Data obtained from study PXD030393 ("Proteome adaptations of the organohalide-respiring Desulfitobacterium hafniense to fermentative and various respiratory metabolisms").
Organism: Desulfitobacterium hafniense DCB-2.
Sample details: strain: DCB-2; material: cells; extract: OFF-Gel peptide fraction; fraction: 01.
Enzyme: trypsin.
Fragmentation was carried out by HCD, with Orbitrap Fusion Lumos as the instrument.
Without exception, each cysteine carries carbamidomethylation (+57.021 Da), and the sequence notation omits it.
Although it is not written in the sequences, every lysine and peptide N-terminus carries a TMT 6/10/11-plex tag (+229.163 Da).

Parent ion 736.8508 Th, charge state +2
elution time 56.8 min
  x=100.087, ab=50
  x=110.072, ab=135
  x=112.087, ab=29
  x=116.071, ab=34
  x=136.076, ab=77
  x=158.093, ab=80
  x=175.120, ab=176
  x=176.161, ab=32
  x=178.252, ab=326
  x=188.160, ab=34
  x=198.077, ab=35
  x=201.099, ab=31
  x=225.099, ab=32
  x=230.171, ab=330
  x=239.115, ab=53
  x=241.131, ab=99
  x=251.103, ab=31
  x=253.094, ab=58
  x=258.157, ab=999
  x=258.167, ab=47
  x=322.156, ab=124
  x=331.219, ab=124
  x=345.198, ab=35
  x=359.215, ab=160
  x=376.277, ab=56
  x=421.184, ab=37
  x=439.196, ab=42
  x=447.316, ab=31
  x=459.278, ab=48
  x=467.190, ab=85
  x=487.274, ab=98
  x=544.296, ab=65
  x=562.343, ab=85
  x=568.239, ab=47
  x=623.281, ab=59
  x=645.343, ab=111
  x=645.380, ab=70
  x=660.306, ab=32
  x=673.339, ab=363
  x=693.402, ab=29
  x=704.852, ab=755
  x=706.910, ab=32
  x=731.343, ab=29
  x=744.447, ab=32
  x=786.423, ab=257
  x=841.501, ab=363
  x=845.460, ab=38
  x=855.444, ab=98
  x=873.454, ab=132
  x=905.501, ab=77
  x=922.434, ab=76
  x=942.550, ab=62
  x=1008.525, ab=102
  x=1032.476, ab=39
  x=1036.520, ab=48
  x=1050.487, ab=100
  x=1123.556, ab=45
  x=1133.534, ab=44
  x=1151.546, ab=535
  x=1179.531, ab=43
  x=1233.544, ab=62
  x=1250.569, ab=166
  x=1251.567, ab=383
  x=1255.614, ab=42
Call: EQGEISYDM[Oxidation]R [0.99]
Monoisotopic mass: 1471.6816 Da
Precursor error: +3.7 ppm
Bonds covered: 9 of 9
Protein's organism: Desulfitobacterium hafniense
Precursor neutral mass: 1471.687 Da
Order not fixed by the main ion series: none
Labelled peaks:
  175.120 y1
  322.156 y2
  359.215 b1
  487.274 b2
  544.296 b3
  673.339 b4
  786.423 b5
  873.454 b6
  1036.520 b7
  1151.546 b8
  158.093 y1-NH3
  258.157 y2-CH4SO
  623.281 y5-CH4SO
  922.434 y8-CH4SO
  1050.487 y9-CH4SO
  855.444 b6-H2O
  1133.534 b8-H2O
  331.219 a1
  459.278 a2
  645.343 a4
  845.460 a6
  1008.525 a7
  1123.556 a8
  704.852 precursor-CH4SO++
  112.087 imm R-NH3
  136.076 imm Y
  230.171 cleaved tag